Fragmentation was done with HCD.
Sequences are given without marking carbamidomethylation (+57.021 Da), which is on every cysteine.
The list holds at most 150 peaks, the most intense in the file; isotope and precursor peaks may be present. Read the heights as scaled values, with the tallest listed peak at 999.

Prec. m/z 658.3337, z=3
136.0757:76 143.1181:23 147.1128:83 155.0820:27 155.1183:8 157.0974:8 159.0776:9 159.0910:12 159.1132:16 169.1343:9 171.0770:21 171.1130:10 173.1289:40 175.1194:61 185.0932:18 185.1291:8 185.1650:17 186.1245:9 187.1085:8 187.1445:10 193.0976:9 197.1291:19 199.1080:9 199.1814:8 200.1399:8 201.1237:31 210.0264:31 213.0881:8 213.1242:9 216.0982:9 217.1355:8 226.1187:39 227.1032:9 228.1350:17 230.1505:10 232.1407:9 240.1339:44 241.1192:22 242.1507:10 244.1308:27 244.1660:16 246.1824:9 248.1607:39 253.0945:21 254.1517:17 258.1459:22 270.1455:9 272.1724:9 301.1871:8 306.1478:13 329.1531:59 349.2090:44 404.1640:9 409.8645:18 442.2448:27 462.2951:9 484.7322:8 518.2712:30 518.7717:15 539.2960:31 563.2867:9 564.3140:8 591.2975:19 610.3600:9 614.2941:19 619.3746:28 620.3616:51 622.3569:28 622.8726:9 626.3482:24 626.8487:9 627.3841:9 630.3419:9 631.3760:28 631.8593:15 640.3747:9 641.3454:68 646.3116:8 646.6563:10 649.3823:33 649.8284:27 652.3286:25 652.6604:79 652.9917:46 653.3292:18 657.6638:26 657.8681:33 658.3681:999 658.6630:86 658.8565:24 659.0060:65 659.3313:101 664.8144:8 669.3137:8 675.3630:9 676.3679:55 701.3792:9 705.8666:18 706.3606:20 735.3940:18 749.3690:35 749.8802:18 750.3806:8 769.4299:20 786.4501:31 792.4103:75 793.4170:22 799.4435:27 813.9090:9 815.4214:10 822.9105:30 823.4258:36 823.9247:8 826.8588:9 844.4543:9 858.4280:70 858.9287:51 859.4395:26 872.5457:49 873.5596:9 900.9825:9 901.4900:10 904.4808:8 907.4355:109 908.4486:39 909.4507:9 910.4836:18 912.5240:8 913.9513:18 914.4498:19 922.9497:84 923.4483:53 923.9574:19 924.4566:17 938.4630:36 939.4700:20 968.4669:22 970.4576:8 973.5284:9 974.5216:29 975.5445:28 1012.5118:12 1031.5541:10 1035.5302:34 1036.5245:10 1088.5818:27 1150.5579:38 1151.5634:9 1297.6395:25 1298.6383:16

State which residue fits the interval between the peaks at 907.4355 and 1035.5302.
Observed 128.0947, residue mass 128.0950, matched to lysine (K).

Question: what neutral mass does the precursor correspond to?
It is 1971.979 Da, since (m/z − 1.00728) × 3 gives that value.

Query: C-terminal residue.
It is lysine (K).

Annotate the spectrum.
mz,ion
147.1128,y1
159.0776,internal GT
173.1289,internal SL-CO
201.1237,internal SL
230.1505,a2
240.1339,b2-H2O
241.1192,b2-NH3
244.1308,internal DK
248.1607,y2
258.1459,b2
301.1871,a3
306.1478,internal AFS
349.2090,y3
462.2951,y4
518.2712,y10++
518.7717,y10++ M+1
563.2867,b5
591.2975,b10++
620.3616,y6
652.3286,precursor-H2O+++
652.6604,precursor-NH3+++
652.9917,precursor-NH3+++ M+1
653.3292,precursor-NH3+++ M+2
676.3679,b6
705.8666,y13++
735.3940,y7
749.3690,y14++
792.4103,y8
793.4170,y8 M+1
813.9090,y15-H2O++
822.9105,y15++
823.4258,b7
858.4280,y16++
858.9287,y16++ M+1
907.4355,y9
913.9513,b17++
914.4498,b17++ M+1
922.9497,y17++
923.4483,y17++ M+1
923.9574,y17++ M+2
924.4566,y17++ M+3
938.4630,b8
939.4700,b8 M+1
1035.5302,y10
1036.5245,y10 M+1
1150.5579,y11
1151.5634,y11 M+1
1297.6395,y12
1298.6383,y12 M+1

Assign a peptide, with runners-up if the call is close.
KEAFSLFDKDGDGTITTK
Est. probability: 99%

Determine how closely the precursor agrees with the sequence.
The computed m/z is 658.3336; the error is therefore +0.2 ppm.